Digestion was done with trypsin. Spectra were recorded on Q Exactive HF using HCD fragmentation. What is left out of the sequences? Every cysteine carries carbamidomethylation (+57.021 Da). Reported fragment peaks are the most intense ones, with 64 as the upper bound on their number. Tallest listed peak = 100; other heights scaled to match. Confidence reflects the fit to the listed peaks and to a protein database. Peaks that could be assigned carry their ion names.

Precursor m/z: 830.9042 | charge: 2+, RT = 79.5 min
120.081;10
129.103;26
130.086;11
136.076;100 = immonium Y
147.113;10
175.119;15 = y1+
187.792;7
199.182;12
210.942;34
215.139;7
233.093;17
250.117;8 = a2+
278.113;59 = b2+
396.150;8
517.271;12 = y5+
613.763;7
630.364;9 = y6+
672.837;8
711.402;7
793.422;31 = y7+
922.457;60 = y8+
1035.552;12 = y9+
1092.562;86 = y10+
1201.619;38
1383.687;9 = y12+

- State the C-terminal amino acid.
  Arginine, i.e. R.

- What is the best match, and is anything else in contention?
  YNYQGIEYLAEAAR
Confidence: 99%

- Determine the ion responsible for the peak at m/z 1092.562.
  The ion at m/z 1092.562 is y10+, corresponding to the last 10 residues (GIEYLAEAAR), charge 1+.

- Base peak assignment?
  m/z: 136.076 | Ion: immonium Y | Description: the immonium ion of tyrosine

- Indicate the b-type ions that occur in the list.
  b2.